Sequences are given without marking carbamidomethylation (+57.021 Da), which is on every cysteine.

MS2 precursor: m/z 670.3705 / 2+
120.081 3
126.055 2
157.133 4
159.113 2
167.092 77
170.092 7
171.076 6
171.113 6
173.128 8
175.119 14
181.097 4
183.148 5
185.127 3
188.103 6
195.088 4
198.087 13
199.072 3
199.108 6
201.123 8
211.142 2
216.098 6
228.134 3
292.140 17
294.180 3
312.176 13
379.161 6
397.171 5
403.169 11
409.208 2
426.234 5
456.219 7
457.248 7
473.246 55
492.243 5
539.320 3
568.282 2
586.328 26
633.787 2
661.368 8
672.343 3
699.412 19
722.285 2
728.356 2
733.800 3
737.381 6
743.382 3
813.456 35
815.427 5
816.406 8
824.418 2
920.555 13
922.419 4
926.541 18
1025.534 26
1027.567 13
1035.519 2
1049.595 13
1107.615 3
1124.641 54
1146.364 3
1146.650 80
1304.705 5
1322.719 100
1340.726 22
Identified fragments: y1 +R 175.119; y4 +PSN 473.246; y5 +L 586.328; y6 +L 699.412; y7 +N 813.456; y8 +L 926.541; y10 +PT 1124.641; b2 +QS 216.098; y4-NH3 456.219; y10-NH3 1107.615; b2-H2O 198.087; b2-NH3 199.072; b4-NH3 397.171; b7-NH3 737.381; a2 188.103; parent-H2O^2+ 661.368; internal PTLN 426.234; internal PTLNL 539.320
Leading candidate: QSPTLNLLPSNR
Confidence in the match: 99%
Modified residues: none
Chemical formula: C57H98N18O19
Precursor error: +0.7 ppm
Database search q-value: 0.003
Measured neutral mass: 1338.726 Da
Order not shown by the fragments: Q1-S2, P3-T4, P9-N11

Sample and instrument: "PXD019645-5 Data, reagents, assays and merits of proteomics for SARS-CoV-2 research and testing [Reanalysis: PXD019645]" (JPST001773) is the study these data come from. Cell lysate digested and fractionated offline (about 48 fractions); fractions analysed by LC-MS/MS on an Orbitrap Fusion Lumos, processed with MaxQuant. Cleaved with trypsin. Instrument | Orbitrap Fusion Lumos.